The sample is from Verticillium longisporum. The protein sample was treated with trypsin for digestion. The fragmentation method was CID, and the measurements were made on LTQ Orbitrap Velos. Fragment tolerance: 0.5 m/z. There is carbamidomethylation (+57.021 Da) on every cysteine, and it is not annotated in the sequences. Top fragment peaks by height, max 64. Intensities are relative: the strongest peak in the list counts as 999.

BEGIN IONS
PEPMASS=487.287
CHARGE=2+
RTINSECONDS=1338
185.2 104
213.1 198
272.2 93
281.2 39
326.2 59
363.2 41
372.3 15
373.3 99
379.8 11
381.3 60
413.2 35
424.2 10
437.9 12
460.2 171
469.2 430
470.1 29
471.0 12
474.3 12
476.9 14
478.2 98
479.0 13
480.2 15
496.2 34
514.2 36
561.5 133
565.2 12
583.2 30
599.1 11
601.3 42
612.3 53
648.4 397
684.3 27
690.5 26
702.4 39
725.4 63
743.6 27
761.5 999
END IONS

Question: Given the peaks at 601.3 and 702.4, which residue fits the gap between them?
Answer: The observed gap, 101.1, agrees with the residue mass of threonine (T), 101.0.

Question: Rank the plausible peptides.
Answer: {"VIISTSTPR": "99%"}

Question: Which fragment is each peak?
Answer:
- 185.2: a2
- 213.1: b2
- 272.2: y2
- 281.2: y5(2+)
- 326.2: b3
- 373.3: y3
- 381.3: y7(2+)
- 413.2: b4
- 460.2: y4
- 478.2: prec-18(2+)
- 496.2: b5-18
- 514.2: b5
- 561.5: y5
- 583.2: b6-18
- 601.3: b6
- 648.4: y6
- 684.3: b7-18
- 702.4: b7
- 761.5: y7

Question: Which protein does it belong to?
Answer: Rhamnogalacturonan acetylesterase like protein (HYQ45_002603, A0A8I2ZZV9), residues 165 to 173; the same sequence is also encoded elsewhere (other genes: 1).

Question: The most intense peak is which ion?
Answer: m/z 761.5 is due to y7, that is, the last 7 residues (ISTSTPR), charge 1+.